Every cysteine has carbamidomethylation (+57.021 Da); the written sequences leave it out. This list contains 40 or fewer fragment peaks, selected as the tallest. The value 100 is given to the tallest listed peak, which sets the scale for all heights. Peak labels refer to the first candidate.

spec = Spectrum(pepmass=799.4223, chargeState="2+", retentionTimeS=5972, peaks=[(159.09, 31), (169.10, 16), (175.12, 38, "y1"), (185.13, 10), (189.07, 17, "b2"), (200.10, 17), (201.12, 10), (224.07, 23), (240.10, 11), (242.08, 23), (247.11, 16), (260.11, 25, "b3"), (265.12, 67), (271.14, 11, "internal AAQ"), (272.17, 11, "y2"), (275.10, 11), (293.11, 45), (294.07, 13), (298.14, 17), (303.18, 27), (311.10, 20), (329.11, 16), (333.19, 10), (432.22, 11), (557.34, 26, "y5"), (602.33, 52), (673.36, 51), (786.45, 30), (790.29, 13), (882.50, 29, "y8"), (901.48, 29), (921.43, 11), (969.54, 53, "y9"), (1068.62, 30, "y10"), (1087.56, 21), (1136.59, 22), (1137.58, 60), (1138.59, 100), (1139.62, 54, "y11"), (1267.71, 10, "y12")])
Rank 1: GMAAQAVSPLDALTPR (0.99)
Monoisotopic mass: 1596.8294 Da | Precursor error: +0.4 ppm | Matched intensity: 28% | Bond coverage: 10 of 15 | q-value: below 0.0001 | Stretches of unproven order: G1-M2, P9-D11, A12-T14
Likely co-fragmented peptide: EYVPAESM(ox)EEQWDIAGLEQR/3 at m/z 799.36, with b2 293.11, y2 303.18, y3 432.22, y5 602.33, y6 673.36, y7 786.45, y8 901.48, y9 1087.56

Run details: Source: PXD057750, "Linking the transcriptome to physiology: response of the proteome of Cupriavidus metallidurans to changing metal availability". Organism of origin: Cupriavidus metallidurans CH34. The proteins had been digested by trypsin. Fragmentation was carried out by HCD, with Orbitrap Exploris 480 as the instrument.